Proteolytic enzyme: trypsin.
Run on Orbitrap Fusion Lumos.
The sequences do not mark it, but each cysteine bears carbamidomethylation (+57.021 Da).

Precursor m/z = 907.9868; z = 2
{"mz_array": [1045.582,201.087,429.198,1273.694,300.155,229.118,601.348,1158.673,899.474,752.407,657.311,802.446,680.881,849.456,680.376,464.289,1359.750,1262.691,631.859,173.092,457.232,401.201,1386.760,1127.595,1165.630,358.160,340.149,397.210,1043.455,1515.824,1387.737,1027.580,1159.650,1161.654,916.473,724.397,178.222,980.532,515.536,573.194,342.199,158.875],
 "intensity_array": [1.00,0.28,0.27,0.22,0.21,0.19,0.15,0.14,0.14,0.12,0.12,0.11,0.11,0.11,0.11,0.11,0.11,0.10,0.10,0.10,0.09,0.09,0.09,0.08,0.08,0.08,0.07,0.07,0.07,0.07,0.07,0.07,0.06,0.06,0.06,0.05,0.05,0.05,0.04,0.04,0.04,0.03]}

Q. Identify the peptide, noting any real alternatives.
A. AEVEIN(+0.98)IPVTFHGLFK
Chance of being right: 99%
Other possibilities: none

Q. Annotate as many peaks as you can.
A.
- 464.29: y4
- 601.35: y5
- 849.46: y7
- 1045.58: y9
- 1158.67: y10
- 1273.69: y11
- 1386.76: y12
- 1515.82: y13
- 201.09: b2
- 300.16: b3
- 429.20: b4
- 657.31: b6
- 1027.58: y9-H2O
- 752.41: b14-H2O++
- 173.09: a2
- 401.20: a4
- 899.47: p-NH3++
- 229.12: internal EV
- 340.15: internal EVE-H2O
- 342.20: internal VEI
- 358.16: internal EVE
- 457.23: internal VEIN(+0.98)

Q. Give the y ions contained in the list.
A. y4, y5, y7, y9, y10, y11, y12 and y13.